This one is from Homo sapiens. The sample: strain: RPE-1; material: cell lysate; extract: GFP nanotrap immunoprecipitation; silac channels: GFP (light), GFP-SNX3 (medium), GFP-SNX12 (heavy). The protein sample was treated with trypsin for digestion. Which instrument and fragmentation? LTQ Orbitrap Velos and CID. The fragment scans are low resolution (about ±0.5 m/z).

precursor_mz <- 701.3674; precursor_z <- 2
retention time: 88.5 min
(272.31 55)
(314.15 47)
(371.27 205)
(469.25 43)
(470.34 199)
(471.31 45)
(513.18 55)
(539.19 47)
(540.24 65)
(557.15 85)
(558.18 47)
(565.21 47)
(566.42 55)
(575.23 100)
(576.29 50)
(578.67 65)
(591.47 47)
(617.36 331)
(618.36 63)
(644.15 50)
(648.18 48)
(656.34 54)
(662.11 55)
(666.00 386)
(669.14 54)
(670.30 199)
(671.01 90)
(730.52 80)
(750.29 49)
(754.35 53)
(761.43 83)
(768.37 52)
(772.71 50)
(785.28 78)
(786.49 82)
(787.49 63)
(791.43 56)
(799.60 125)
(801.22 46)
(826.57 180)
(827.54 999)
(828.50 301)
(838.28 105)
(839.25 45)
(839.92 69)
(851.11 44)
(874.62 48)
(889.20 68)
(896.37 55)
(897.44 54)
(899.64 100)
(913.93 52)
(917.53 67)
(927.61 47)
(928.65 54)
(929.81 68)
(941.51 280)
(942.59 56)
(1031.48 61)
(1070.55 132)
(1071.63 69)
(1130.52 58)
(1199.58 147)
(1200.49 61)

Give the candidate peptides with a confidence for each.
TTEENPIFVVSR[Label:13C(6)15N(4)]
P(correct): 0.99

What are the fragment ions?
[(314.15, "b3-H2O"), (371.27, "y3"), (470.34, "y4"), (557.15, "b5-H2O"), (575.23, "b5"), (576.29, "b5 isotope"), (617.36, "y5"), (618.36, "y5 isotope"), (730.52, "y6"), (768.37, "b7-NH3"), (785.28, "b7"), (827.54, "y7"), (828.50, "y7 isotope"), (941.51, "y8"), (942.59, "y8 isotope"), (1031.48, "b9"), (1070.55, "y9"), (1071.63, "y9 isotope"), (1130.52, "b10"), (1199.58, "y10")]

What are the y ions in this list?
y3, y4, y5, y6, y7, y8, y9 and y10.